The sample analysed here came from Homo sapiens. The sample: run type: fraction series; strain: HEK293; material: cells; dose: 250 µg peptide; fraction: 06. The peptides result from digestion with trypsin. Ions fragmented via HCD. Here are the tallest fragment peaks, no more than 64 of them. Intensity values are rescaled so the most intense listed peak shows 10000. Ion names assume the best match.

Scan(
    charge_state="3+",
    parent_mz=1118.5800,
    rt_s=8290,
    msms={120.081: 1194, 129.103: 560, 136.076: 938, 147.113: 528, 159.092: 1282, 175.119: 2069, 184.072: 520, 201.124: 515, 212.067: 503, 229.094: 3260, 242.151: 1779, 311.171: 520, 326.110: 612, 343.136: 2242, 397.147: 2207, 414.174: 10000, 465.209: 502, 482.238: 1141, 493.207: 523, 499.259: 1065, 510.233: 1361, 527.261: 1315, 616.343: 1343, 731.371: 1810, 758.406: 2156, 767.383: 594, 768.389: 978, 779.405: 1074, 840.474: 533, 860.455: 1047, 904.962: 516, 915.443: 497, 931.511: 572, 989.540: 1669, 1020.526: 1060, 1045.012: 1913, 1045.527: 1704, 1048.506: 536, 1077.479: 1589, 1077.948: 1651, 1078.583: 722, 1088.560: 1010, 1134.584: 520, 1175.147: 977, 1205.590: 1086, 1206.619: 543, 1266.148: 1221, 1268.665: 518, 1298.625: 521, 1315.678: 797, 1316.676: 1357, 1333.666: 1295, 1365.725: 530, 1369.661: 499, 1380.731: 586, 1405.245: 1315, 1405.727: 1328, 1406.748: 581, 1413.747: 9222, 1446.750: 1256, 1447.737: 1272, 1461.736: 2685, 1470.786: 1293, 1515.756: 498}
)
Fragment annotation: Imm-F (120.081), Imm-Y (136.076), y1 (175.119), b2-NH3 (212.067), b2 (229.094), internal LQ (242.151), internal GGPV (311.171), b3-NH3 (326.110), b3 (343.136), b4-NH3 (397.147), b4 (414.174), a5 (499.259), b5-NH3 (510.233), b5 (527.261), y6 (767.383), y6 isotope (768.389), y9 (1020.526), b11-NH3 (1048.506), y24 2+ (1266.148), b13 (1315.678), b13 isotope (1316.676), y12 (1333.666), y27 2+ (1413.747), y13 (1446.750)
Possible sequences:
- NNNAIPVVGEGLHAAHQAILQQGGPVGFQPYR selected as M+1 (confidence 90%)
Mods: none
Molecular formula: C149H230N46O43
Calculated monoisotopic mass: 3351.7225 Da
Protein's organism: Homo sapiens
Residues the ladder does not order: P6-V8, G9-H13, A14-I19, Q21-G23, G24-V26, G27-Y31